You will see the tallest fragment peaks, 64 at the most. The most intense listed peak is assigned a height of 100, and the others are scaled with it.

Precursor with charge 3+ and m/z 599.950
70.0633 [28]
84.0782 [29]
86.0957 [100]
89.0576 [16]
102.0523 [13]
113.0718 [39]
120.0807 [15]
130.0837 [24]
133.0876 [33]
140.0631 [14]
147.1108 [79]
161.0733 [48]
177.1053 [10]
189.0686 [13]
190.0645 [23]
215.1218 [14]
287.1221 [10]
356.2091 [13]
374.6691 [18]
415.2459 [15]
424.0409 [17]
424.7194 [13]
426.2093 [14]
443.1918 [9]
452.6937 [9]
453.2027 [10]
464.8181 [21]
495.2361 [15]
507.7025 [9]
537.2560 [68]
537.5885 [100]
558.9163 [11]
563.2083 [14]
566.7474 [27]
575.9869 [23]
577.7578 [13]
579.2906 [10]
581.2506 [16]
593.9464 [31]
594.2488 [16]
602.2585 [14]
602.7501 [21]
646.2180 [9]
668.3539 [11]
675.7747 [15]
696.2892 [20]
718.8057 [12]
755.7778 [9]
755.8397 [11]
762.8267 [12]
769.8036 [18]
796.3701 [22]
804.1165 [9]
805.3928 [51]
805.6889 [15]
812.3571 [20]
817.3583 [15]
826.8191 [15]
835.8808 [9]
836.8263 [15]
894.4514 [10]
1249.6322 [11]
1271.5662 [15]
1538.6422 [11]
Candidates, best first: unknown
Observed mass: 1796.828 Da

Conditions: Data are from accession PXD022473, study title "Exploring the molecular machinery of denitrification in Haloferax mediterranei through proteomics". The sample material stems from Haloferax mediterranei ATCC 33500. Recorded for this sample: strain: R-4 (ATCC 33500); material: membrane fraction (detergent micelles); genotype: wild type; treatment: anaerobic with 50 mM nitrate (denitrifying); time: 6 days anaerobic incubation; medium: 20% salt water with 0.5% yeast extract; extract: Triton X-100 solubilised membrane proteins; method: reversed-phase peptide LC, positive ESI QTOF, Auto MS/MS. Protein digestion was performed with trypsin. The fragmentation method was CID.